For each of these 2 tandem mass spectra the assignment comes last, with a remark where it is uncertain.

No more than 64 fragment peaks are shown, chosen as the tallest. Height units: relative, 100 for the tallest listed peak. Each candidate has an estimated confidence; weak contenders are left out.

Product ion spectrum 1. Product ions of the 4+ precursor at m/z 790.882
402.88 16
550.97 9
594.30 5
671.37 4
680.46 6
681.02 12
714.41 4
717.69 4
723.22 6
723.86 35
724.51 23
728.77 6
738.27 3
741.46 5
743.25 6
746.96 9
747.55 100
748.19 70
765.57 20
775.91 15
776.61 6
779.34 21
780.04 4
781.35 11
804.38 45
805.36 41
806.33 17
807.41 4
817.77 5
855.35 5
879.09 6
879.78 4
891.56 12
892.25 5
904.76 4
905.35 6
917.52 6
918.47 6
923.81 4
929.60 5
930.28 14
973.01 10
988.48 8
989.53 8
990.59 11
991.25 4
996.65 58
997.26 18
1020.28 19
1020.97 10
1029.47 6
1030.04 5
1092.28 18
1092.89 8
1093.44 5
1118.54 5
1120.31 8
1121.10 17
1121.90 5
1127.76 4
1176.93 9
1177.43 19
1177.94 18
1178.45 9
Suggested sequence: ATGLVEGLDYQ[Deamidated]FRVYAENSAGLSSPSDPSK isolated at M+1, toss-up, 40%; ATGLVEGLDYQFRVYAEN[Deamidated]SAGLSSPSDPSK isolated at M+1, long shot, 30%
Matched peaks (first sequence): y8++ = 402.88 | y15++ = 723.86 | b8 = 741.46 | b14++ = 775.91 | y8 = 804.38 | y9 = 917.52 | y28+++ = 996.65

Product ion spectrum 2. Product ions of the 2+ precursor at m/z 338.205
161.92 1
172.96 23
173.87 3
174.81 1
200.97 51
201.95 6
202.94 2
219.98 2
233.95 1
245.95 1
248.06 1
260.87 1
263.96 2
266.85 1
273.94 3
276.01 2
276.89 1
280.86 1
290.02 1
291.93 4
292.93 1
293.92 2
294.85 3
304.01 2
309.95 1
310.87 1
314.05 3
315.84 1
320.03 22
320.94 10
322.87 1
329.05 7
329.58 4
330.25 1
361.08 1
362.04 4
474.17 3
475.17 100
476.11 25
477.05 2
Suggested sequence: not identified

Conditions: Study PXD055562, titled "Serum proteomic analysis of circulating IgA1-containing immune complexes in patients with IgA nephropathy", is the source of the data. Sampled organism(s): Homo sapiens. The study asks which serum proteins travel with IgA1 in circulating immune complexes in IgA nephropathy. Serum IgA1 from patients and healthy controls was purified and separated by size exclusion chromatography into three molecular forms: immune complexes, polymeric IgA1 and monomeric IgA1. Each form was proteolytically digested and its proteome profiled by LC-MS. The proteins were cleaved with trypsin. The instrument in this experiment was LTQ Orbitrap Velos. Fragment tolerance: 0.5 m/z.